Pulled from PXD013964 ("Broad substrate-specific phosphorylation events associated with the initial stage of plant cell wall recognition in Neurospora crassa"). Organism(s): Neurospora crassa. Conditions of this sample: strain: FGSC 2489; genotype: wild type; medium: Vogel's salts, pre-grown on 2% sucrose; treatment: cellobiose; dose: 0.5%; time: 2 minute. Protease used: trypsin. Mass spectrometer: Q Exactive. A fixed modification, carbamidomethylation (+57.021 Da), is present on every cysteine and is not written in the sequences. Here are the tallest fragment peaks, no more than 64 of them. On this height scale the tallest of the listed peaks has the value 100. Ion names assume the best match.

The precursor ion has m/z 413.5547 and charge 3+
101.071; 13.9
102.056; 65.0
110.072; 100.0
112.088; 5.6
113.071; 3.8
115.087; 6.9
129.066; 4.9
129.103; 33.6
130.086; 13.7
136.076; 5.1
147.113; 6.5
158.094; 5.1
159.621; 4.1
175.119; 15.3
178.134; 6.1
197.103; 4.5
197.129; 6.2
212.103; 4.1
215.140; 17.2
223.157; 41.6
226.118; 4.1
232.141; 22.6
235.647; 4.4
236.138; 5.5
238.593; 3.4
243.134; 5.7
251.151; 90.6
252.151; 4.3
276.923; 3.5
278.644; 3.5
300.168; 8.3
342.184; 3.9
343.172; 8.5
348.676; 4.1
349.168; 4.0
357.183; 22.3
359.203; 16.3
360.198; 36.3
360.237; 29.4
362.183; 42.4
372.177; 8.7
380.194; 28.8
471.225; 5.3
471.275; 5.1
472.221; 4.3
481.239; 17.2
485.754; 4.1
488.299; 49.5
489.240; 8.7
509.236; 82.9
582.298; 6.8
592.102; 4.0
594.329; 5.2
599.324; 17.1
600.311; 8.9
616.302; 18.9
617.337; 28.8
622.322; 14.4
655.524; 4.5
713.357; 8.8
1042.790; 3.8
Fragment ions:
147.11: y(1) +K
360.24: y(3) +GR
488.30: y(4) +Q
617.34: y(5) +E
251.15: b(2) +HL
380.19: b(3) +E
509.24: b(4) +E
622.32: b(5) +L
129.10: y(1)-H2O
130.09: y(1)-NH3
236.14: y(4)-NH3++
599.32: y(5)-H2O
600.31: y(5)-NH3
300.17: y(5)-H2O++
485.75: y(8)-H2O++
362.18: b(3)-H2O
223.16: a(2)
481.24: a(4)
594.33: a(5)
215.14: internal LE-CO
243.13: internal LE
372.18: internal LEE
101.07: imm(Q)
102.06: imm(E)
110.07: imm(H)
112.09: imm(R-NH3)
Putative IDs: {"HLEELEQGRK": "99%"}
Calculated monoisotopic mass: 1237.6415 Da
Precursor mass error: +0.6 ppm
Matched intensity: 73%
Cleavages seen: 7 of 9
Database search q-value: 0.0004
Residues whose order the peaks leave open: H1-L2, G8-R9